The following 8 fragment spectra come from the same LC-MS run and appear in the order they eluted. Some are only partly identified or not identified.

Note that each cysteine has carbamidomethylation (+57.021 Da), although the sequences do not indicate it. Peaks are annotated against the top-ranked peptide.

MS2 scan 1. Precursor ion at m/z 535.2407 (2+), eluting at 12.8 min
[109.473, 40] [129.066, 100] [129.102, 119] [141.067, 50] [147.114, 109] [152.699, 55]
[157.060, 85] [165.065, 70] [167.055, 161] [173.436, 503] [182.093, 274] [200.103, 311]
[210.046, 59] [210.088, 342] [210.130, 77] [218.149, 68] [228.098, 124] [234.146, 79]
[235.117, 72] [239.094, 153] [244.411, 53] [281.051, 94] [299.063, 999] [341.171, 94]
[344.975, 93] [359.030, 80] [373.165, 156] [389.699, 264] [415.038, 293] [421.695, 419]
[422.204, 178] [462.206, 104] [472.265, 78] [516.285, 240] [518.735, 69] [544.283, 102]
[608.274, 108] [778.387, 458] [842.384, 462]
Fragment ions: {"147.114": "y1 +K", "218.149": "y2 +A", "608.274": "y5 +M(+15.99)EN", "373.165": "y6²⁺ +H", "842.384": "y7 +P", "421.695": "y7²⁺", "157.060": "b1 +(+42.01)-N", "228.098": "b2 +A", "462.206": "b4 +PH", "129.102": "y1-H2O", "341.171": "y6-CH4SO²⁺", "778.387": "y7-CH4SO", "210.088": "b2-H2O", "129.066": "a1", "200.103": "a2"}
Best match: (+42.01)-NAPHM(+15.99)ENAK
Match confidence: highly likely
Molecular formula: C43H68N14O16S; Precursor error: +0.9 ppm; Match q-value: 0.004; Neutral mass: 1068.467 Da

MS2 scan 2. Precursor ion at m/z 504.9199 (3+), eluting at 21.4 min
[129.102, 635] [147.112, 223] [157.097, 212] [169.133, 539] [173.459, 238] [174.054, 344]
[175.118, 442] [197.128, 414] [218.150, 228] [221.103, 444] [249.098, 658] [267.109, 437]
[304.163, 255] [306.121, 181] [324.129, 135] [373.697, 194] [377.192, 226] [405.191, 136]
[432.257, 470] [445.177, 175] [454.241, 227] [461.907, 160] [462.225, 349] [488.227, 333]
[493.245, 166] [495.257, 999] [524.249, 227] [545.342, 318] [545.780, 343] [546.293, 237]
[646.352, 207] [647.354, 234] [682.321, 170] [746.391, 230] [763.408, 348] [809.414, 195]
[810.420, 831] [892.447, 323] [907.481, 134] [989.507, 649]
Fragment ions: {"175.118": "y1 +R", "304.163": "y2 +E", "432.257": "y3 +K", "545.342": "y4 +I", "763.408": "y5 +W(+31.99)", "892.447": "y6 +E", "989.507": "y7 +P", "495.257": "y7²⁺", "545.780": "y8²⁺ +T", "461.907": "y11³⁺ +HGV", "267.109": "b2 +EH", "324.129": "b3 +G", "524.249": "b5 +VT", "746.391": "y5-NH3", "373.697": "y5-NH3²⁺", "249.098": "b2-H2O", "306.121": "b3-H2O", "405.191": "b4-H2O", "129.102": "GV-CO internal", "157.097": "GV internal"}
Best match: EHGVTPEW(+31.99)IKER
Match confidence: highly likely
Molecular formula: C66H101N19O22; Precursor error: +0.7 ppm; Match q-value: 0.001; Neutral mass: 1511.738 Da

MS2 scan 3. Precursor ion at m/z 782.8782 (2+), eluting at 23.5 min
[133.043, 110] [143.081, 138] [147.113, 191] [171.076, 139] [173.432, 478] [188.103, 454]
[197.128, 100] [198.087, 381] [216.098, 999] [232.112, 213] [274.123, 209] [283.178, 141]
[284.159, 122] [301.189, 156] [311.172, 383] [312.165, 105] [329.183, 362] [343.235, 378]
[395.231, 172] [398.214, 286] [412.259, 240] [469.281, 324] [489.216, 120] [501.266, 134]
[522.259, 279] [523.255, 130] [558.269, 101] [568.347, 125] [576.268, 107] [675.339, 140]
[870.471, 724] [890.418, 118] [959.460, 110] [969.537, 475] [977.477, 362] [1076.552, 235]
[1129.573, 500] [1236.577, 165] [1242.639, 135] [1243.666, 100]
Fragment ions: nothing assigned
Best match: unknown
Neutral mass: 1563.742 Da

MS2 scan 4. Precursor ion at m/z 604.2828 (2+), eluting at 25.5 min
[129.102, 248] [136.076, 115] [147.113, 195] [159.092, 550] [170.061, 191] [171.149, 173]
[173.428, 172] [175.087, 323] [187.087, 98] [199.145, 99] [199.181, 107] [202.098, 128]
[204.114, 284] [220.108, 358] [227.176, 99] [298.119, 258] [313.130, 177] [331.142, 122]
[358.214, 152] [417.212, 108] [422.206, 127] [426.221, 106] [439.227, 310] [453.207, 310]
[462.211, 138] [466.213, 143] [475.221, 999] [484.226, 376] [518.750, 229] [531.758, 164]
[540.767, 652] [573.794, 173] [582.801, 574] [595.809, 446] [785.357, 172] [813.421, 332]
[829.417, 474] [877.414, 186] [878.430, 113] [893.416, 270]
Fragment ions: {"147.113": "y1 +K", "422.206": "y4 +AGM(+15.99)", "893.416": "y8", "129.102": "y1-H2O", "829.417": "y8-CH4SO", "298.119": "b2-NH3", "159.092": "immonium W"}
Best match: WQPTAW(+15.99)AGM(+15.99)K
Match confidence: less likely
Could also be: WQP(+15.99)TAWAGM(+15.99)K (less likely)
Localization is not certain.
Neutral mass: 1206.551 Da

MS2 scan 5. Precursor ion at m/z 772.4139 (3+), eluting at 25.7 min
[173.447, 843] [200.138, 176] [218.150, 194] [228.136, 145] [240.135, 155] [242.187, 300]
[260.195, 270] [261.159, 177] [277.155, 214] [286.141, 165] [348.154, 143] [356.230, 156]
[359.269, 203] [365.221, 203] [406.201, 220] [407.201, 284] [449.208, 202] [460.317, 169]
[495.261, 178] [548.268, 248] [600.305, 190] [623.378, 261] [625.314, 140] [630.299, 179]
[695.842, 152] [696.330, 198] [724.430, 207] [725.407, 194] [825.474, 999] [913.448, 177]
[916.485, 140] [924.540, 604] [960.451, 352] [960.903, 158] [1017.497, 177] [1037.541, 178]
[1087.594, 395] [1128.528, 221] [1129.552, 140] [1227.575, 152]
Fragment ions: {"260.195": "y2 +IK", "359.269": "y3 +V", "460.317": "y4 +T", "623.378": "y5 +Y", "724.430": "y6 +T", "825.474": "y7 +T", "924.540": "y8 +V", "1087.594": "y9 +Y", "242.187": "b2 +IK", "356.230": "b3 +N", "695.842": "b11²⁺", "600.305": "y10-NH3²⁺"}
Best match: IKNIEKEENEYVTTYTVIK as its M+1 isotope
Match confidence: almost certain
Molecular formula: C104H168N24O35; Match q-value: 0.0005; Neutral mass: 2314.220 Da (M+1 peak)

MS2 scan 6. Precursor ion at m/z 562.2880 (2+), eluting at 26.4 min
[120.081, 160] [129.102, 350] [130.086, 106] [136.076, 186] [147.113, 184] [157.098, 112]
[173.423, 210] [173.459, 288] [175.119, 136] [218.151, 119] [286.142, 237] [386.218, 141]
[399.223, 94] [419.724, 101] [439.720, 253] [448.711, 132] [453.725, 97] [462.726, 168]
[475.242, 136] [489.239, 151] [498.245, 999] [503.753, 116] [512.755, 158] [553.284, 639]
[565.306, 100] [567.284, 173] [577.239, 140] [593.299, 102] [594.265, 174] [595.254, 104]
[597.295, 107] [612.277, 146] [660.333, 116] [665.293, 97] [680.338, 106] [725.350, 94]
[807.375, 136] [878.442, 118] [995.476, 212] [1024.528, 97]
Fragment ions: {"147.113": "y1 +K", "218.151": "y2 +A", "612.277": "y6", "725.350": "y7 +I", "419.724": "y8²⁺ +I", "512.755": "y10²⁺ +GE", "157.098": "b2 +VG", "286.142": "b3 +E", "399.223": "b4 +I", "665.293": "b6 +ID(+37.95)", "130.086": "y1-NH3", "594.265": "y6-H2O", "475.242": "y9-H2O²⁺", "503.753": "y10-H2O²⁺", "129.102": "a2", "553.284": "prec-H2O²⁺"}
Best match: VGEIIDAAVAK + a calcium ion in place of two protons (+37.947 Da) (site open)
Match confidence: highly likely
Neutral mass: 1122.561 Da

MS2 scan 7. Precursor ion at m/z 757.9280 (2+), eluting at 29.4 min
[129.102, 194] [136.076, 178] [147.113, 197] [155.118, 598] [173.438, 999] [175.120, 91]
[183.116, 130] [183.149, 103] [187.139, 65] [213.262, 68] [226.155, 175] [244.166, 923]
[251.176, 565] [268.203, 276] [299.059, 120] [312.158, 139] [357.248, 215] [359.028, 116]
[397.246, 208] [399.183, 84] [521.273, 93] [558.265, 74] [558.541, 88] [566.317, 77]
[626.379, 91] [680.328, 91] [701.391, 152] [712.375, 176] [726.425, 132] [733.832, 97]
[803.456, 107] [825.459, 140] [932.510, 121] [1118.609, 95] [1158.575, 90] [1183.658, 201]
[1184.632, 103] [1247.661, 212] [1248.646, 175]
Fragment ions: {"147.113": "y1 +K", "244.166": "y2 +P", "357.248": "y3 +L", "803.456": "y7", "932.510": "y8 +E", "1118.609": "y10 +SV", "1247.661": "y11 +E", "268.203": "b2 +(+26.02)-IK", "397.246": "b3 +E", "712.375": "b6 +SVE", "825.459": "b7 +L", "129.102": "y1-H2O", "226.155": "y2-H2O", "1183.658": "y11-CH4SO", "251.176": "b2-NH3", "566.317": "b5-NH3", "521.273": "b9-H2O²⁺"}
Best match: (+26.02)-IKESVELM(+15.99)SVLPK
Match confidence: highly likely
Precursor error: -0.7 ppm; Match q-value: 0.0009; Neutral mass: 1513.841 Da

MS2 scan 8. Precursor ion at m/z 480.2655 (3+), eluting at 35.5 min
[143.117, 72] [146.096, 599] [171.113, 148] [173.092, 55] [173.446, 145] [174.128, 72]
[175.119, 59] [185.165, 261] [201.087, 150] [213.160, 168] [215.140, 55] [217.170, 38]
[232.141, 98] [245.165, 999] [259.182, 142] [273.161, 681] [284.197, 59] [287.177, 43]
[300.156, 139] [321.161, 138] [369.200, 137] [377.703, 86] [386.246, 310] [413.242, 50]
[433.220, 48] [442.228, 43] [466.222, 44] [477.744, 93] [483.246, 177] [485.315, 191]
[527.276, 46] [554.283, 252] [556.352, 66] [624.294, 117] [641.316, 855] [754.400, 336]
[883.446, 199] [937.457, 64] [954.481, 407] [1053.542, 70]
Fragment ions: {"175.119": "y1 +R", "232.141": "y2 +G", "369.200": "y3 +H", "483.246": "y4 +N", "554.283": "y5 +A", "641.316": "y6 +S", "321.161": "y6²⁺", "754.400": "y7 +I", "377.703": "y7²⁺", "883.446": "y8 +E", "442.228": "y8²⁺", "954.481": "y9 +A", "477.744": "y9²⁺", "1053.542": "y10 +V", "527.276": "y10²⁺", "273.161": "b2 +(+26.02)-VF", "386.246": "b3 +I", "485.315": "b4 +V", "556.352": "b5 +A", "466.222": "y4-NH3", "624.294": "y6-NH3", "433.220": "y8-H2O²⁺", "937.457": "y9-NH3", "245.165": "a2", "143.117": "VA-CO internal", "171.113": "VA internal", "173.092": "AE-CO internal", "185.165": "IV-CO internal", "201.087": "AE internal", "213.160": "IV internal", "284.197": "IVA internal", "300.156": "VAE internal", "413.242": "IVAE internal"}
Best match: (+26.02)-VFIVAEISANHGR
Match confidence: highly likely
Precursor error: +1.3 ppm; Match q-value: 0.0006; Neutral mass: 1437.775 Da

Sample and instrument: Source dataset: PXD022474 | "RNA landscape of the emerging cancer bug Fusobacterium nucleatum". The sample material stems from Fusobacterium nucleatum subsp. nucleatum ATCC 23726. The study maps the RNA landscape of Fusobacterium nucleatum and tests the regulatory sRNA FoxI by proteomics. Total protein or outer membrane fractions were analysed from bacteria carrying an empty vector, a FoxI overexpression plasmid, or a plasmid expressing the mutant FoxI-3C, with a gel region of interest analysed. Digestion: trypsin. Note that the data were acquired on Orbitrap Fusion with HCD fragmentation.